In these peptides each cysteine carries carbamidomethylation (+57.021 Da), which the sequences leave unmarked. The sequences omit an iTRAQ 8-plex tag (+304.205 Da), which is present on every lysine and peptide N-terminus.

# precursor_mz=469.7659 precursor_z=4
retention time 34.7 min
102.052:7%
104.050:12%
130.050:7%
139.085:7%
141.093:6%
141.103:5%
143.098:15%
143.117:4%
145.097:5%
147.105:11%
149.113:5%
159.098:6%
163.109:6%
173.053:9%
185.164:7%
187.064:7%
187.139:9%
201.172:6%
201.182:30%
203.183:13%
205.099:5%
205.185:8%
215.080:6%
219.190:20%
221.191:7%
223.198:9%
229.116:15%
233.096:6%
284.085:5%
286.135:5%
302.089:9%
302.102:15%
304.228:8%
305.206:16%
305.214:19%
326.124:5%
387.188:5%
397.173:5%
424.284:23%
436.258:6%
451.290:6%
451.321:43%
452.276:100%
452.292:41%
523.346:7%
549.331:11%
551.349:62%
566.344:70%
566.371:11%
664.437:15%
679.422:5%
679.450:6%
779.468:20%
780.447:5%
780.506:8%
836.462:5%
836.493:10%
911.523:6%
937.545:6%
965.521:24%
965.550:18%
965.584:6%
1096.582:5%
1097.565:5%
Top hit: FVLDGEMTIDK (0.99)
Modifications: only the fixed ones
Theoretical neutral mass: 1875.0273 Da
Share of listed intensity explained: 52%
Backbone bonds with an ion: 10 of 10
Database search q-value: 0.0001
Order not shown by the fragments: none
Peak identities:
104.050: Imm-M
205.099: internal-MT-CO
233.096: internal-MT
302.102: internal-DGE
305.214: intact tag
424.284: a1
451.321: y1
452.276: b1
523.346: a2
551.349: b2
566.344: y2
664.437: b3
679.422: y3
779.468: b4
836.493: b5
911.523: y5
965.521: b6
1096.582: b7
1097.565: y7

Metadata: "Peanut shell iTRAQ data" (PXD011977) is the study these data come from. This one is from Arachis hypogaea. The sample: run type: fraction series; material: shell; extract: high-pH reversed-phase peptide fraction; itraq channels: mixed treatment conditions. Proteolytic enzyme: trypsin. Recorded on TripleTOF 5600.